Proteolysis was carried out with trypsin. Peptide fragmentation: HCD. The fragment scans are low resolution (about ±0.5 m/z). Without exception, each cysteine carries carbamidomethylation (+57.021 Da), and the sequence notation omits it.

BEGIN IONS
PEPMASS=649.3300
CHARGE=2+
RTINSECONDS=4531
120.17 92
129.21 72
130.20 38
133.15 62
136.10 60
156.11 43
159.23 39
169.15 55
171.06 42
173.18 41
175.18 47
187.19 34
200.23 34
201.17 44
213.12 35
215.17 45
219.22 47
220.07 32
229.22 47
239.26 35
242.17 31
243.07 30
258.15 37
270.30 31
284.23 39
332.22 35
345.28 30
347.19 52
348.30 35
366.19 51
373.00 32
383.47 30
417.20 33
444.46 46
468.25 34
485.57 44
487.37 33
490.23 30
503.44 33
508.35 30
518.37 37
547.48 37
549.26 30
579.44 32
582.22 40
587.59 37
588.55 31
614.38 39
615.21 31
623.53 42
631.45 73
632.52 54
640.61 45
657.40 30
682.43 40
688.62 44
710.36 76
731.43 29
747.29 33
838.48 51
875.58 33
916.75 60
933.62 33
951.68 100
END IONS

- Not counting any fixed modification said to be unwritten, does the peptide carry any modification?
  The answer is no.

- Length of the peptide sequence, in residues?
  11 residues.

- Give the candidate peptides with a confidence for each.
  1. FAQLQSYLDGR	confident, 99%

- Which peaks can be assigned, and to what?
  136.10 immonium Y, 175.18 y1, 201.17 b2-H2O, 219.22 b2, 347.19 y3 or b3, 623.53 y5, 640.61 precursor-H2O 2+, 710.36 y6, 838.48 y7, 951.68 y8 or b8

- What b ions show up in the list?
  b2.